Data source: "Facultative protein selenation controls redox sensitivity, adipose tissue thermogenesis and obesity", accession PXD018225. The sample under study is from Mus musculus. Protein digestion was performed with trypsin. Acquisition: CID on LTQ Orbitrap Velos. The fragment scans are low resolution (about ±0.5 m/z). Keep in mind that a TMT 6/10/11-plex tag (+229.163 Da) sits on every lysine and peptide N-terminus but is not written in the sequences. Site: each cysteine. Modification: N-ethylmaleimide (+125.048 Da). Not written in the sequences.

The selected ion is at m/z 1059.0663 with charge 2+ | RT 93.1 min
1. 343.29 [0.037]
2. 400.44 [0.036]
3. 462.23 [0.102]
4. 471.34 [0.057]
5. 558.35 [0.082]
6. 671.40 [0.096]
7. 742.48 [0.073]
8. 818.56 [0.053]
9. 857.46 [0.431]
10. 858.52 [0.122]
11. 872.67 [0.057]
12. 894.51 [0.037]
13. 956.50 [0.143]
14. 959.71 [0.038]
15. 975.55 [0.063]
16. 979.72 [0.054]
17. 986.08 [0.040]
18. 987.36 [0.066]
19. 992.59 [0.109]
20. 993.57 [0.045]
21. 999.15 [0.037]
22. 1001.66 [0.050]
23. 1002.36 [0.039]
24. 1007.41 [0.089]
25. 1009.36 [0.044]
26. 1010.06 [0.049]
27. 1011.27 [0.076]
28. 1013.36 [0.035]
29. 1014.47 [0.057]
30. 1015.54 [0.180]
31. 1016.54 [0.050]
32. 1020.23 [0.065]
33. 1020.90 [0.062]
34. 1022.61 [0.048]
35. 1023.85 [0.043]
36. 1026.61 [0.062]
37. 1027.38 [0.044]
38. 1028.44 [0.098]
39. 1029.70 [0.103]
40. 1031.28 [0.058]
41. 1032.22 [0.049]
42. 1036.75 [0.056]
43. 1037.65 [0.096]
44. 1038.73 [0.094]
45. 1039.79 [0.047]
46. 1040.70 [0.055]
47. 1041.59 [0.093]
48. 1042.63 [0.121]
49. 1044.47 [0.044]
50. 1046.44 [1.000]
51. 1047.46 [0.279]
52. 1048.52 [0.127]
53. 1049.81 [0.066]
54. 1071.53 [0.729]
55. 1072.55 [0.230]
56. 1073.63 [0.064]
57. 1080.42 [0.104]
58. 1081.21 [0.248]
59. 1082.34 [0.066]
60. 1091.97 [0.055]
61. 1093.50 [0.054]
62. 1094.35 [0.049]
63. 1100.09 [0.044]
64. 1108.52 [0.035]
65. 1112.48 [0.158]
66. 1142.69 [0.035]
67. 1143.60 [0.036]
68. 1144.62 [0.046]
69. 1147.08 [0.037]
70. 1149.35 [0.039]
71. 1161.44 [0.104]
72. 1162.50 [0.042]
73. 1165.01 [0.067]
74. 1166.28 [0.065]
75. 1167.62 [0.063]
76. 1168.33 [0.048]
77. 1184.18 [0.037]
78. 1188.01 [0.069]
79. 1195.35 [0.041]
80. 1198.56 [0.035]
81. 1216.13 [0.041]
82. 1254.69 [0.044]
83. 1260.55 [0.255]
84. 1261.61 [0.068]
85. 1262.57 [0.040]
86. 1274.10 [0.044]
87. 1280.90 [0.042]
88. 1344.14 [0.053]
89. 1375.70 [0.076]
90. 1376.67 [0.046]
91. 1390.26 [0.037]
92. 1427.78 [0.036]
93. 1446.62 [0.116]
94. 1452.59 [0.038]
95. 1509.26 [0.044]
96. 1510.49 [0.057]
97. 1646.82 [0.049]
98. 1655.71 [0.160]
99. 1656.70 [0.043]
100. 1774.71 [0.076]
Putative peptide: IGASLADVDPMQLDTSVR (secure)
PTMs: only the fixed ones; Calculated mass: 2116.1037 Da; Precursor error: +6.8 ppm; Share of listed intensity explained: 49%; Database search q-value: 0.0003; Neutral mass: 2116.118 Da; Order not fixed by the main ion series: G2-A3, P10-Q12, L13-D14, T15-R18
What each peak is:
ion	m/z
y4	462.23
y9	1046.44
y10	1161.44
y11	1260.55
y12	1375.70
y13	1446.62
y15	1646.82
y17	1774.71
b3	471.34
b4	558.35
b5	671.40
b6	742.48
b7	857.46
b8	956.50
b9	1071.53
b12	1427.78
b14	1655.71
y9-H2O	1028.44
b7 isotope	858.52
y9 isotope	1047.46
b9 isotope	1072.55
y10 isotope	1162.50
y11 isotope	1261.61
y12 isotope	1376.67
b14 isotope	1656.70